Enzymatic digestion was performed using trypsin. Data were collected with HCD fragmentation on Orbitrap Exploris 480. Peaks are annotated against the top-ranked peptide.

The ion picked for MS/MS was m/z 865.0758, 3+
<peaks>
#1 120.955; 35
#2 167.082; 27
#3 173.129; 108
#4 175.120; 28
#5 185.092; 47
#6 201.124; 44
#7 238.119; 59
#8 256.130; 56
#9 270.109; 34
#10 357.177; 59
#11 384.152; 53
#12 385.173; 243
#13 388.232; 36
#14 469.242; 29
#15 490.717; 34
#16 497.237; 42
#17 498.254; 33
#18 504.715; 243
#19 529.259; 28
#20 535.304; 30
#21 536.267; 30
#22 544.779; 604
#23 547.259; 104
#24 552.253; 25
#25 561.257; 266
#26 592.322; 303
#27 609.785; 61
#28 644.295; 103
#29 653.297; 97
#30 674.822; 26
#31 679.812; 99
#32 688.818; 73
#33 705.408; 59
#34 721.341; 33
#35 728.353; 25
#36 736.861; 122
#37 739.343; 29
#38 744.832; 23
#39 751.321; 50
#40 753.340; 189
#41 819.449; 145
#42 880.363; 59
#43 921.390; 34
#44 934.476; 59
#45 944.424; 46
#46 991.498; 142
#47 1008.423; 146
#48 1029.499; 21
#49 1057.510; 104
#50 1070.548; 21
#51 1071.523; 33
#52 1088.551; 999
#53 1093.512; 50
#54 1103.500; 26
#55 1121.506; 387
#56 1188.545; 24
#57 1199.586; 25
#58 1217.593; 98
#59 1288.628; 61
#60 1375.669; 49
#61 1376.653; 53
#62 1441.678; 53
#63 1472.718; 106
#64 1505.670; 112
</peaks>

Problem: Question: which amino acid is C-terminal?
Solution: Residue: arginine (R).

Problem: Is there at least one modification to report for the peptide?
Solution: Yes. Modification entry: oxidation on M4.

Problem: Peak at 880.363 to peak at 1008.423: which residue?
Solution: The step is 128.060; glutamine (Q) has residue mass 128.059 and matches it.

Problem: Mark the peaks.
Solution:
175.120 y1 +R
388.232 y3 +NV
535.304 y4 +F
592.322 y5 +G
705.408 y6 +I
819.449 y7 +N
934.476 y8 +D
991.498 y9 +G
1088.551 y10 +P
544.779 y10(2+)
1217.593 y11 +E
1288.628 y12 +A
1375.669 y13 +S
1472.718 y14 +P
736.861 y14(2+)
201.124 b2 +TV
751.321 b6
880.363 b7 +E
1008.423 b8 +Q
504.715 b8(2+)
1121.506 b9 +L
561.257 b9(2+)
609.785 b10(2+) +P
653.297 b11(2+) +S
688.818 b12(2+) +A
1505.670 b13 +E
753.340 b13(2+)
1103.500 b20(2+)
1070.548 y10-H2O
1071.523 y10-NH3
536.267 y10-NH3(2+)
1199.586 y11-H2O
728.353 y14-NH3(2+)
1188.545 y21-NH3(2+)
944.424 b8-CH4SO
1057.510 b9-CH4SO
552.253 b9-H2O(2+)
644.295 b11-H2O(2+)
679.812 b12-H2O(2+)
1441.678 b13-CH4SO
744.832 b13-NH3(2+)
173.129 a2
1093.512 a9
167.082 int PS-H2O
185.092 int PS
238.119 int PSA-H2O
256.130 int PSA
270.109 int PGD
384.152 int PGDN
385.173 int PSAE
497.237 int PGDNI

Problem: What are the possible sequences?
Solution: TVEM[Oxidation]HHEQLPSAEPGDNIGFNVR
Confidence in the match: 0.99

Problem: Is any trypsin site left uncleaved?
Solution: No site was missed.

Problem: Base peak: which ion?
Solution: The signal at m/z 1088.551 is annotated y10: the last 10 residues (PGDNIGFNVR), charge 1+.

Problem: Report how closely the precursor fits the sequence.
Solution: The mass error is +1.1 ppm, as the calculated m/z is 865.0748.

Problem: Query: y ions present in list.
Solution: y1, y3, y4, y5, y6, y7, y8, y9, y10, y11, y12, y13 and y14.